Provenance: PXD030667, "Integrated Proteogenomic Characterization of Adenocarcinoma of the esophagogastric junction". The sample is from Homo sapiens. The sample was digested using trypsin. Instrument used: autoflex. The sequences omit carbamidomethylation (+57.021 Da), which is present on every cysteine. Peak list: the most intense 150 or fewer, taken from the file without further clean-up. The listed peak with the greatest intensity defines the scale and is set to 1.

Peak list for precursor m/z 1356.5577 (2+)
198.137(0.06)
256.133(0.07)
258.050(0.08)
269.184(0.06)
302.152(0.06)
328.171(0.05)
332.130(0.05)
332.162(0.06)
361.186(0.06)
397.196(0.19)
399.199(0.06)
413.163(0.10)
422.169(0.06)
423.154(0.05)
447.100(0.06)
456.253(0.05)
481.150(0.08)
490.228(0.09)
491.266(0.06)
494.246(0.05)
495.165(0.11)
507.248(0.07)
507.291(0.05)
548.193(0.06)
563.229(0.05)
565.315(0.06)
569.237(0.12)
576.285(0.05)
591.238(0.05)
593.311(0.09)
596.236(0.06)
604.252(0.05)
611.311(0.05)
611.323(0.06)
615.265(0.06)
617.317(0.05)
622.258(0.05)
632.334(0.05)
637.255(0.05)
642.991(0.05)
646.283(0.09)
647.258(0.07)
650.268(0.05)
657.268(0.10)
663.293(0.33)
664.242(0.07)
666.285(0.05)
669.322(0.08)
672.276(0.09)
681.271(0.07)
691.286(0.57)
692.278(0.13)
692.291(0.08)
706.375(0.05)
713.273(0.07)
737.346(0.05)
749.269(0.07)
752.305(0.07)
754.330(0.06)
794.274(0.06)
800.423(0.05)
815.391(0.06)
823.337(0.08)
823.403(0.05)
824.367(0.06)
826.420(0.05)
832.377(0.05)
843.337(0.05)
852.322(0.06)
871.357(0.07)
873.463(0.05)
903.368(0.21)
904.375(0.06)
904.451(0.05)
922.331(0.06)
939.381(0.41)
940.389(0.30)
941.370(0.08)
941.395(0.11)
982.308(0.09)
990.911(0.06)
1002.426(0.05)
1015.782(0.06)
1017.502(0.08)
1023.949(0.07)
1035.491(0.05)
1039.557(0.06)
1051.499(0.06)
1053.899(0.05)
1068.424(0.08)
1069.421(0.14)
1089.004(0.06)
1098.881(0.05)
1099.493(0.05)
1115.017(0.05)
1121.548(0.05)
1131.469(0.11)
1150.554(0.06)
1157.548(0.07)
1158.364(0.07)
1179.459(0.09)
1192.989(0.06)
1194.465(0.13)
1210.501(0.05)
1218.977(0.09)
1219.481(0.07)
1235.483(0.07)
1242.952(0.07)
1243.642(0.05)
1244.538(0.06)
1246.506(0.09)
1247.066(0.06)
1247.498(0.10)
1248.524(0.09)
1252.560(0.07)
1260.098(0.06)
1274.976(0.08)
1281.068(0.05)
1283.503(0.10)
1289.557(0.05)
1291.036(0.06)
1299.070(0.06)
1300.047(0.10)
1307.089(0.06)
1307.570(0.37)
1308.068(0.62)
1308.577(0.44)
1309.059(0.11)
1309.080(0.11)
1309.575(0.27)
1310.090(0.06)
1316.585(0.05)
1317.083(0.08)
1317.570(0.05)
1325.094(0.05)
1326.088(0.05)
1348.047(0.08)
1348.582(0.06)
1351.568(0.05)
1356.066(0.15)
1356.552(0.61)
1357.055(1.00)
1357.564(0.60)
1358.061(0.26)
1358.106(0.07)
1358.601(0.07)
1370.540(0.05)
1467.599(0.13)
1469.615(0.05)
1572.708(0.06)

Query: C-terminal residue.
Lysine, i.e. K.

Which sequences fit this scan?
GNRS(+79.97)PVPDVEDPATEEPGESFCDK [99%]

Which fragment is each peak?
b3 (328.171), b4-H3PO4 (397.196), int(EDPA) (413.163), y3 (422.169), b5-H3PO4 (494.246), b4 (495.165), y4 (569.237), b6-H3PO4 (593.311), a6 (663.293), b12^2+ (672.276), b6 (691.286), b6 13C (692.291), b8 (903.368), b8 13C (904.375), b9-H3PO4 (904.451), y8 (939.381), y8 13C (940.389), y8 13C2 (941.395), b9 (1002.426), y9 (1068.424), b10 (1131.469), y10-H2O (1179.459), b11 (1246.506), b11 13C (1247.498), b23-NH3^2+ (1274.976), b23^2+ (1283.503), precursor-H3PO4^2+ (1307.570), precursor-H3PO4^2+ 13C (1308.068), precursor-H3PO4^2+ 13C2 (1308.577), precursor-H3PO4^2+ 13C3 (1309.080), precursor-NH3^2+ (1348.047), precursor^2+ (1356.552), precursor^2+ 13C (1357.055), precursor^2+ 13C2 (1357.564), precursor^2+ 13C3 (1358.061)

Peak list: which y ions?
y3, y4, y8 and y9.

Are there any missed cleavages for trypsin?
1 in total, after R3.